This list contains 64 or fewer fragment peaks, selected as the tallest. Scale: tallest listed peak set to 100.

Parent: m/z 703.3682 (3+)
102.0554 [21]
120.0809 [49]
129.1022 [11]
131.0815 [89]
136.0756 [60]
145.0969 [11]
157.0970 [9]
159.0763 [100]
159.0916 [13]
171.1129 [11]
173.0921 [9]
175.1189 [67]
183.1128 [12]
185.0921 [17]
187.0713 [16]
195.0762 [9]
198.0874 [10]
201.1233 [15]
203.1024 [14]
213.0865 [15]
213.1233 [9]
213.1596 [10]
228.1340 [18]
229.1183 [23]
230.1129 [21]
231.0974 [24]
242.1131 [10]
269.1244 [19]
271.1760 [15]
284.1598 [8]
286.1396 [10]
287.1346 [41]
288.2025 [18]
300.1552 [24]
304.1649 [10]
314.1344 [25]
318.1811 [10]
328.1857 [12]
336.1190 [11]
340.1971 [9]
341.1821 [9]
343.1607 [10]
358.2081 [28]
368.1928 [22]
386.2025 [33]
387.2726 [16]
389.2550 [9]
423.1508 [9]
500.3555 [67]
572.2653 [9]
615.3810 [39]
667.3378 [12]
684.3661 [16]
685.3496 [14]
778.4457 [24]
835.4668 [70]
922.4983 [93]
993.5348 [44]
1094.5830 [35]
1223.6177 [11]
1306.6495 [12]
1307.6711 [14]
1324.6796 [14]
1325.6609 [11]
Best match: SAAGVIDAVTETASGYDIVIR
Conf.: 0.99
Next best: -
Modifications: none
Monoisotopic mass: 2107.0797 Da
Precursor error: +1.4 ppm
Share of listed intensity explained: 82%
Bond coverage: 17 of 20
Measured neutral mass: 2107.083 Da
Ions assigned: 159.0763 [b2], 922.4983 [y8], 131.0815 [a2], 835.4668 [y7], 175.1189 [y1], 500.3555 [y4], 136.0756 [Imm-Y], 993.5348 [y9], 287.1346 [b4], 615.3810 [y5], 1094.5830 [y10], 386.2025 [b5], 358.2081 [a5], 231.0974 [internal TE], 778.4457 [y6], 300.1552 [internal IDA], 229.1183 [internal ID], 368.1928 [b5-18], 230.1129 [b3], 102.0554 [Imm-E], 269.1244 [b4-18], 288.2025 [y2], 228.1340 [internal AGV], 187.0713 [internal DA], 387.2726 [y3], 201.1233 [internal VT], 271.1760 [y2-17], 213.0865 [internal TE-18], 1324.6796 [y12], 203.1024 [internal TE-28], 685.3496 [b8], 667.3378 [b8-18], 183.1128 [internal VT-18], 328.1857 [internal VID], 145.0969 [internal TA-28], 1223.6177 [y11], 171.1129 [internal AV], 129.1022 [internal GV-28], 336.1190 [internal GYD], 286.1396 [internal DAV], 213.1596 [internal VI], 423.1508 [internal SGYD], 157.0970 [internal GV], 173.0921 [internal TA]

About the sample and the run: organism=Synechococcus elongatus PCC 7942 = FACHB-805. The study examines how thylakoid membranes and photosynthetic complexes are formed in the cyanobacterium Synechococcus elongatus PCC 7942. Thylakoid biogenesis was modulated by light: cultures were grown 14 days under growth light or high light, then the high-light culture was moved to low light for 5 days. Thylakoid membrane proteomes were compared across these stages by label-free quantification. The sample: strain: PCC 7942; material: isolated thylakoid membranes; genotype: wild type; medium: BG11; treatment: growth light (40 µmol photons m-2 s-1); time: 14 days. Enzyme: trypsin. The measurements were made on Q Exactive.